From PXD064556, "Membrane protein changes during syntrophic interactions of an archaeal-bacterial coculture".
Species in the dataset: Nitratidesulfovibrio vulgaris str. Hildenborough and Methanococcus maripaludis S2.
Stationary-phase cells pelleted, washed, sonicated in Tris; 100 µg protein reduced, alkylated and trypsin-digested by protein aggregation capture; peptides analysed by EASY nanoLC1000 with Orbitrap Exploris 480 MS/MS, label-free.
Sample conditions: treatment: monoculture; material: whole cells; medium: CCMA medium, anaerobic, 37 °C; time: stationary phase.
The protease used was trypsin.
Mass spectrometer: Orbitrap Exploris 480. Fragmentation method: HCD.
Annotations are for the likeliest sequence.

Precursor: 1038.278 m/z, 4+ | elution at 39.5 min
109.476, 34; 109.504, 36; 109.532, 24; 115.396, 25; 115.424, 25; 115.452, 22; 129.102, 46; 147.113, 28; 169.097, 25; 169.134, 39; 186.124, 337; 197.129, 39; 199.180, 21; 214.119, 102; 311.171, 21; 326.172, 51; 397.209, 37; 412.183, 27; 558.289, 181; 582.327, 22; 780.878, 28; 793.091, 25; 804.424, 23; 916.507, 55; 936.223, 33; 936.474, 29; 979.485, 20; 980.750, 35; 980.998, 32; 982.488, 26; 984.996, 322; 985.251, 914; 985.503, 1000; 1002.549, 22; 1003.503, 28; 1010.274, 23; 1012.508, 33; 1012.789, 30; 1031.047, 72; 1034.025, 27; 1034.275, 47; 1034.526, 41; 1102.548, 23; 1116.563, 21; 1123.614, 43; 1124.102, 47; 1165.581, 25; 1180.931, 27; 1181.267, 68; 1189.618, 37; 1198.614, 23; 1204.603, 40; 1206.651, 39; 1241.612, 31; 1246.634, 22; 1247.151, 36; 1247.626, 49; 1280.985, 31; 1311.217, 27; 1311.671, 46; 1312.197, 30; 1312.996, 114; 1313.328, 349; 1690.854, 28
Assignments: 147.113 y1+ +K, 558.289 y5+, 804.424 y7+ +FV, 1002.549 y9+ +VV, 1206.651 y11+ +GF, 916.507 y17++, 1031.047 y20++ +GGD, 1123.614 y22++ +GK, 793.091 y23+++ +M, 1246.634 y24++ +D, 1180.931 y33+++, 1204.603 y34+++ +A, 1247.626 y35+++ +E, 1312.996 y37+++ +PV, 984.996 y37++++, 214.119 b2+ +NV, 311.171 b3+ +P, 1102.548 b21++, 129.102 y1-H2O+, 1189.618 y11-NH3+, 186.124 a2+, 1034.025 precursor-NH3++++, 326.172 internal PVE, 397.209 internal PVEA, 412.183 internal PNAE, 582.327 internal PVEAGK, 985.251 y37++++ isotope, 985.503 y37++++ 2nd isotope, 1034.275 precursor-NH3++++ isotope, 1034.526 precursor-NH3++++ 2nd isotope, 1181.267 y33+++ isotope, 1313.328 y37+++ isotope
Candidate peptides:
1. NVPVEAGKEYEVTIEDMGKGGDGIARIDGFVVFVPNAEK, probability 0.90
Mods: none
Molecular formula: C184H289N47O60S
Matched intensity: 82%
Bonds covered: 16 of 38
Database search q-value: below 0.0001
Protein: TRAM domain-containing protein (MMP0076, Q6M142)
Location: 10-48
Taxon: Methanococcus maripaludis
Measured neutral mass: 4149.083 Da
Residues whose order the peaks leave open: N1-V2, G7-E15, G18-K19, G23-D28, G29-F30, F33-V34, P35-E38